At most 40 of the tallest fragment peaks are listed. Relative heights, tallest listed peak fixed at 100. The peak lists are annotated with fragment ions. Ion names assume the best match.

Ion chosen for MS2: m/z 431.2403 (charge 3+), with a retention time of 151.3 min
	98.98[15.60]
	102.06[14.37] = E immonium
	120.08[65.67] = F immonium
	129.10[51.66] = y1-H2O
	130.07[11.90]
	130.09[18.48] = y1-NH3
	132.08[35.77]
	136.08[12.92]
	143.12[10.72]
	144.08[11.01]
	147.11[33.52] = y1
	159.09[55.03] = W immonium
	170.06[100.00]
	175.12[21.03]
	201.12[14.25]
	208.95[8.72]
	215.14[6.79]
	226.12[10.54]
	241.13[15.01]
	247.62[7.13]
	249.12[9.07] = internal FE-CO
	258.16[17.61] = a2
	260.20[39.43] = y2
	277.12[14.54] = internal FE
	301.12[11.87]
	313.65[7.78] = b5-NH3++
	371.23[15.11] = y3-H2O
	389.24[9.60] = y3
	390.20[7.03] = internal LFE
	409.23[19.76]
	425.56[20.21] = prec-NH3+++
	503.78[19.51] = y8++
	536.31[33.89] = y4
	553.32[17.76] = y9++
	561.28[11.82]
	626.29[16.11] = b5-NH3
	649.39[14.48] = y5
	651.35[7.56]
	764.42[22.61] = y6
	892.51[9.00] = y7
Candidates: {"WVNKDLFELK": "99%"}
Mods: none | Elemental formula: C62H94N14O16 | Explained intensity: 61% | Bond coverage: 9 of 9 | Residues whose order the peaks leave open: none

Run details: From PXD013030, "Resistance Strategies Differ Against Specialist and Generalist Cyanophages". Recorded for this sample: organism: Synechococcus; treatment: uninfected. The protease used was trypsin. Precursors were fragmented using HCD; instrument: Q Exactive.